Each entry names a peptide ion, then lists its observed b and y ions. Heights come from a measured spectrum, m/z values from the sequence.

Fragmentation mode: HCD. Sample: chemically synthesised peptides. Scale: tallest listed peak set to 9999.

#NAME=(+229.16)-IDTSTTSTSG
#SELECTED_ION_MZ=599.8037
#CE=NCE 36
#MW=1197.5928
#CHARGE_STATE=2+
m/e	I	assignment
163.071	7797	y2
264.119	1100	y3
343.254	3100	b1
458.281	5297	b2
559.329	4899	b3
646.361	9701	b4
747.409	9999	b5
848.456	6000	b6
935.488	3501	b7
1036.536	900	b8

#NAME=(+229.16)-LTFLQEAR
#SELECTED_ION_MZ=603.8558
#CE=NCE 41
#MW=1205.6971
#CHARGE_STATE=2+
m/e	I	assignment
175.119	7299	y1
246.156	9999	y2
343.254	3601	b1
375.199	600	y3
444.302	3999	b2
503.257	800	y4
591.370	8398	b3
616.341	1000	y5
704.454	5200	b4
763.410	1300	y6
832.513	2800	b5
864.457	3000	y7
961.556	1400	b6

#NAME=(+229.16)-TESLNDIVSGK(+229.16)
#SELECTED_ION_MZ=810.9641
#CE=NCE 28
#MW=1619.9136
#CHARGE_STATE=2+
m/e	I	assignment
331.218	1999	b1
376.276	1100	y1
433.297	2400	y2
460.260	3501	b2
520.329	4599	y3
547.292	1700	b3
619.398	3899	y4
660.377	2199	b4
732.482	8100	y5
774.419	1500	b5
847.509	1600	y6
889.446	9999	b6
961.552	2300	y7
1002.531	2800	b7
1074.636	800	y8
1101.599	3300	b8
1161.668	2500	y9
1188.631	1200	b9
1290.710	1300	y10

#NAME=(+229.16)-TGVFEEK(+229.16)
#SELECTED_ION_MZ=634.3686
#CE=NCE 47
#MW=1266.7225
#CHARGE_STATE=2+
m/e	I	assignment
331.218	5000	b1
376.276	6899	y1
388.239	9999	b2
487.308	7299	b3
505.318	3401	y2
634.361	4399	y3
763.419	1500	b5
781.429	1600	y4
892.461	500	b6
937.519	1000	y6

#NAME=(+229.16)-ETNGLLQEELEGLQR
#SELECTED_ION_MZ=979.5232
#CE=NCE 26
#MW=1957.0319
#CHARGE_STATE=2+
m/e	I	assignment
175.119	4399	y1
303.178	1100	y2
359.213	6098	b1
416.262	400	y3
460.260	2400	b2
473.283	9999	y4
574.303	2800	b3
602.326	1200	y5
631.325	1400	b4
715.410	3899	y6
744.409	4799	b5
844.452	3501	y7
857.493	3999	b6
973.495	2199	y8
985.552	2500	b7
1101.553	3000	y9
1114.594	2800	b8
1214.638	2900	y10
1243.637	3100	b9
1327.722	700	y11
1356.721	1400	b10
1384.743	1700	y12
1485.763	4699	b11
1498.786	1300	y13
1542.785	500	b12
1599.834	2500	y14
1655.869	900	b13
1783.927	800	b14

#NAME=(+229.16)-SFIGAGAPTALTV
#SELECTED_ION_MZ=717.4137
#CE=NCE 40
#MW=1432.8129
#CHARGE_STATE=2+
m/e	I	assignment
118.086	200	y1
219.134	1800	y2
317.202	900	b1
464.271	1800	b2
577.355	1999	b3
634.376	2700	b4
705.413	2099	b5
762.435	7900	b6
833.472	9999	b7
1031.572	600	b9
1102.609	500	b10

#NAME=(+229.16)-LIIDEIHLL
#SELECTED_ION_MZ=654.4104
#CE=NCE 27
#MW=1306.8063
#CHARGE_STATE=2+
m/e	I	assignment
245.186	300	y2
343.254	100	b1
382.245	1200	y3
456.338	100	b2
495.329	400	y4
532.321	9999	b7(2+)
569.422	100	b3
588.863	5600	b8(2+)
624.372	300	y5
684.449	600	b4
813.492	1000	b5
926.576	2400	b6
1063.635	100	b7

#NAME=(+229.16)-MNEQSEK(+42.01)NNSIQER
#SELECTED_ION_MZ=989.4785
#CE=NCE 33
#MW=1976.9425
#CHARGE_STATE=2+
m/e	I	assignment
175.119	9999	y1
304.162	1700	y2
361.211	6000	b1
432.220	2300	y3
475.254	3000	b2
545.304	1000	y4
604.296	3999	b3
632.336	2900	y5
732.355	2900	b4
746.379	1100	y6
752.355	300	y12(2+)
819.387	1100	b5
860.422	1500	y7
948.429	2199	b6
1030.528	1400	y8
1118.535	800	b7
1159.570	400	y9
1232.578	400	b8
1246.602	700	y10
1346.621	300	b9
1374.661	400	y11
1503.703	400	y12

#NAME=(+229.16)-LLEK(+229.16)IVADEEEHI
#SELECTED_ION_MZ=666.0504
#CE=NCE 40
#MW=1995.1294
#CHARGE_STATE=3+
m/e	I	assignment
269.161	6098	y2
343.254	1999	b1
398.203	700	y3
456.338	1000	b2
471.823	2800	b4(2+)
527.246	200	y4
528.365	3899	b5(2+)
577.899	4799	b6(2+)
585.381	1100	b3
613.418	2099	b7(2+)
656.289	300	y5
670.931	9999	b8(2+)
735.453	5400	b9(2+)
771.316	100	y6
799.974	5600	b10(2+)
864.495	3300	b11(2+)
942.639	200	b4
1055.723	200	b5